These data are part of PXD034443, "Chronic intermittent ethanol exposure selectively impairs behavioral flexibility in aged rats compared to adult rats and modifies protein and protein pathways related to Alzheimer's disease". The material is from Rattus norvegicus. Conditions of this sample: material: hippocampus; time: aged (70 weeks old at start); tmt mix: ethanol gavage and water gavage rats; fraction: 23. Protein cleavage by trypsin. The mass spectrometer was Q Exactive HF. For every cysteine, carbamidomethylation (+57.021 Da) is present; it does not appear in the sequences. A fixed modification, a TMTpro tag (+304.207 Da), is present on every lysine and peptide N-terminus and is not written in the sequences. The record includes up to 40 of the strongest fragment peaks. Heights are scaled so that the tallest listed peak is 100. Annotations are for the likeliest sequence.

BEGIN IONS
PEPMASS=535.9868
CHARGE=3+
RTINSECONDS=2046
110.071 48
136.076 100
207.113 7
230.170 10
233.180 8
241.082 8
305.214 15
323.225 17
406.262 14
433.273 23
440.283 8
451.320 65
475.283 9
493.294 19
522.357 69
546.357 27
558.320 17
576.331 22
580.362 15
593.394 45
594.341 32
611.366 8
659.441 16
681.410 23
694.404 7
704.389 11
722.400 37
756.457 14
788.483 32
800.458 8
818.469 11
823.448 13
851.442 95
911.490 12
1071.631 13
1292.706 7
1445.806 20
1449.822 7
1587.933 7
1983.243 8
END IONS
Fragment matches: 110.071 [immonium H]; 305.214 [tag ion]; 433.273 [b1]; 451.320 [y1]; 546.357 [b2]; 580.362 [y2]; 659.441 [b3]; 681.410 [y3]; 788.483 [b4]; 800.458 [y4-H2O]; 818.469 [y4]
Putative peptide: QIIEHTEK
Conf.: 0.99
Also possible: none close
Theoretical neutral mass: 1604.9383 Da | Mass error: +0.2 ppm | Share of listed intensity explained: 31% | Bond coverage: 7 of 7 | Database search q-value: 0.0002 | Measured neutral mass: 1604.939 Da